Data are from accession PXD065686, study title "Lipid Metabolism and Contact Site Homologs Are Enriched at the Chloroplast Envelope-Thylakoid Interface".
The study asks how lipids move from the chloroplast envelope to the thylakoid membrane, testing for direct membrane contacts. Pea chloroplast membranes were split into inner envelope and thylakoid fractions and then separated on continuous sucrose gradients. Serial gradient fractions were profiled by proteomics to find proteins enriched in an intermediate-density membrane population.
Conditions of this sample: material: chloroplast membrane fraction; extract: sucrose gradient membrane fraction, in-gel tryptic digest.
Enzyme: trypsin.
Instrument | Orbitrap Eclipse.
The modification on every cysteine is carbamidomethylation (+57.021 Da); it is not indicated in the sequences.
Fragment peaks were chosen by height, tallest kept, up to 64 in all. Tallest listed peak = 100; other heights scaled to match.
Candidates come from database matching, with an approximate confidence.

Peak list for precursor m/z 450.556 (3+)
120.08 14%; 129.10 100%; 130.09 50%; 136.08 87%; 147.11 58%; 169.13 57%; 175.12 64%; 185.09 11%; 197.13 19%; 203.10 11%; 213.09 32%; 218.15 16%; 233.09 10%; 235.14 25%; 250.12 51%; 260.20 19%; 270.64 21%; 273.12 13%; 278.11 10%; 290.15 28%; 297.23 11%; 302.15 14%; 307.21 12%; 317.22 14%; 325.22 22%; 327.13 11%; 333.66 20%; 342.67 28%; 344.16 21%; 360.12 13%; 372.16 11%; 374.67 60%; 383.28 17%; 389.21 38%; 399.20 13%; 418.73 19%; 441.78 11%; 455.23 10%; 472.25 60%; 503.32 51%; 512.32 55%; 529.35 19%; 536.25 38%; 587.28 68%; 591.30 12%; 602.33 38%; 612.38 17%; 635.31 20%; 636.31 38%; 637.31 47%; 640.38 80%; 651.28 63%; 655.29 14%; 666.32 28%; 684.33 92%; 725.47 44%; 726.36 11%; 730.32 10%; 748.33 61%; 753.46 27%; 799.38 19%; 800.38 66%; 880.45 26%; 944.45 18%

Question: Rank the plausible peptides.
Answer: NYKPVPDM[Oxidation]VDR (99%)

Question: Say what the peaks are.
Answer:
mz,ion
136.08,imm(Y)
175.12,y1
250.12,a2
273.12,y2-17
278.11,b2
290.15,y2
325.22,internal-KPV
342.67,y6-64(2+)
360.12,internal-PDM[Oxidation]
374.67,y6(2+)
389.21,y3
472.25,y4-64
536.25,y4
587.28,y5-64
602.33,b5
651.28,y5
684.33,y6-64
730.32,y6-18
748.33,y6
880.45,y8-64
944.45,y8
Further peaks fit a co-eluting peptide: RLIEQLK, charge 2, m/z 450.29; its peaks: y1 147.11, y2 260.20, b3 383.28, b4 512.32, b5 640.38, b6 753.46